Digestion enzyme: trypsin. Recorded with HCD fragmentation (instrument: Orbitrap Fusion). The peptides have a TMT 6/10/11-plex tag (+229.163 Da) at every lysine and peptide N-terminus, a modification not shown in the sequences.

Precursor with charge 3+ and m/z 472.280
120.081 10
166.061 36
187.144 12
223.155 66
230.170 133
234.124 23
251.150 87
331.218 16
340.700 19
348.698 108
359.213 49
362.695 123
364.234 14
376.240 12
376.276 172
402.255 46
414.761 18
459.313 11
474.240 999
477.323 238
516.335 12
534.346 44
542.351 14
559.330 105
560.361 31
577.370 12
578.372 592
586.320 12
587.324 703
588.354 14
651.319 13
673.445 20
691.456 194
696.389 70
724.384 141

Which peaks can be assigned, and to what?
376.276,y1
477.323,y2
578.372,y3
691.456,y4
414.761,y5 2+
359.213,b1
474.240,b2
587.324,b3
724.384,b4
362.695,b4 2+
459.313,y2-H2O
560.361,y3-H2O
673.445,y4-H2O
331.218,a1
559.330,a3
696.389,a4
223.155,internal IH-CO
251.150,internal IH
364.234,internal IHI
230.170,intact tag

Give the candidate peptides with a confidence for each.
EDIHITTK [0.99]

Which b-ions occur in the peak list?
b1, b2, b3 and b4.